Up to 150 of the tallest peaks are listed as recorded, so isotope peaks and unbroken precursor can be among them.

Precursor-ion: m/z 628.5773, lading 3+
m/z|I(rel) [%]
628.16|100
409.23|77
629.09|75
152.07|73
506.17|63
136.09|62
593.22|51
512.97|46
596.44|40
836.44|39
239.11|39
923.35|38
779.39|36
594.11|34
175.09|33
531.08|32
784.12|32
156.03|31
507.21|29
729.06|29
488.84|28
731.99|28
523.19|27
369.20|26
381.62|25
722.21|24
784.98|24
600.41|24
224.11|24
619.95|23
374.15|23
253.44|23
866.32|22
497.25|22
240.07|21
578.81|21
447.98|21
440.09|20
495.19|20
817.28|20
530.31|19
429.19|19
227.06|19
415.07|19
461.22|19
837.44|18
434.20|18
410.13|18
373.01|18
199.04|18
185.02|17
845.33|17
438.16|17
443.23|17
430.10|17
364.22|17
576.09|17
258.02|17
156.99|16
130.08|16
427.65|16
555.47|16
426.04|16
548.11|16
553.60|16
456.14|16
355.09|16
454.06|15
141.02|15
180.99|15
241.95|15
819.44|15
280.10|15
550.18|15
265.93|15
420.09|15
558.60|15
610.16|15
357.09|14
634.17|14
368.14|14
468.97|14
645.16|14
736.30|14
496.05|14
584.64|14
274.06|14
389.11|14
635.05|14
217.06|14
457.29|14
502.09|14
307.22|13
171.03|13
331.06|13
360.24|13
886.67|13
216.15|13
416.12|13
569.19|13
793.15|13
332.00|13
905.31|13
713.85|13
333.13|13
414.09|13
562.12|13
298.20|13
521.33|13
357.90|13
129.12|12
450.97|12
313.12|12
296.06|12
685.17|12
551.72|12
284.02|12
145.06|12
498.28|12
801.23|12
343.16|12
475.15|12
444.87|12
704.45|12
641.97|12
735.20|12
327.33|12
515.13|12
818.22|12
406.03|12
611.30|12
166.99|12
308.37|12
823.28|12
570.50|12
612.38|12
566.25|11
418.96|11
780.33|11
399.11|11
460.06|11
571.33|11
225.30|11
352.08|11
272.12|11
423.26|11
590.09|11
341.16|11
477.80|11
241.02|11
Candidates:
1) THS(ph)TSS(ph)SIGSGESPFSR (20%)
2) THS(ph)TSSS(ph)IGSGESPFSR (15%)
3) THSTS(ph)S(ph)SIGSGESPFSR (10%)
4) THSTSS(ph)S(ph)IGSGESPFSR (10%)
These differ only in where the modification sits.
Precursor neutral mass: 1882.710 Da
Labelled peaks under the best match: 409.23 is y3, 506.17 is y4, 593.22 is y5, 239.11 is b2, 923.35 is y9, 779.39 is y7, 175.09 is y1, 722.21 is y6, 866.32 is y8, 410.13 is y3 13C, 406.03 is b3, 823.28 is y15 2+, 780.33 is y7 13C

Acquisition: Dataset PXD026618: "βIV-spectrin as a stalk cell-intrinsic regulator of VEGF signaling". Species: Mus musculus. Experimental condition: material: endothelial cells; extract: phosphopeptide enrichment, TiO2. Spectrometer: Orbitrap Fusion Lumos. The fragment scans are low resolution (about ±0.5 m/z).